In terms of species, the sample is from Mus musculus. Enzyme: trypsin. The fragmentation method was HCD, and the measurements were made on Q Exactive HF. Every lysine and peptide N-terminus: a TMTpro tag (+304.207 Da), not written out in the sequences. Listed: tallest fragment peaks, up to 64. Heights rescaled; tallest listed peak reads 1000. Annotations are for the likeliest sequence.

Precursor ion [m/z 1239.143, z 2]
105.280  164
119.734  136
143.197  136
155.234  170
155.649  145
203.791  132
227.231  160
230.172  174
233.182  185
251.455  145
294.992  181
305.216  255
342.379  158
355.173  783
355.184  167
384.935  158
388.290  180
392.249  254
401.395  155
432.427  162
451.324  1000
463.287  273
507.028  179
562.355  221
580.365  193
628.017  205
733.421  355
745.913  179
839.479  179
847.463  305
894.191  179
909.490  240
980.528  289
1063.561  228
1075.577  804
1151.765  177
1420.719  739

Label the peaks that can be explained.
- 451.32: y1 +K
- 580.37: y2 +E
- 909.49: y5 +AEE
- 980.53: y6 +A
- 392.25: b1 +S
- 733.42: b4 +NLN
- 847.46: b5 +N
- 1075.58: b7 +ID
- 562.36: y2-H2O
- 1063.56: y7-CH4SO
- 305.22: tag ion

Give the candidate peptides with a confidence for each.
SNLNNIDFQM[+15.9949]AAEEEK
ID confidence: 0.99

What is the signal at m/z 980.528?
The ion observed at m/z 980.528 is y6. It represents the last 6 residues (AAEEEK), charge 1+.

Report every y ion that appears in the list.
y1, y2, y5 and y6.

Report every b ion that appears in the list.
b1, b4, b5 and b7.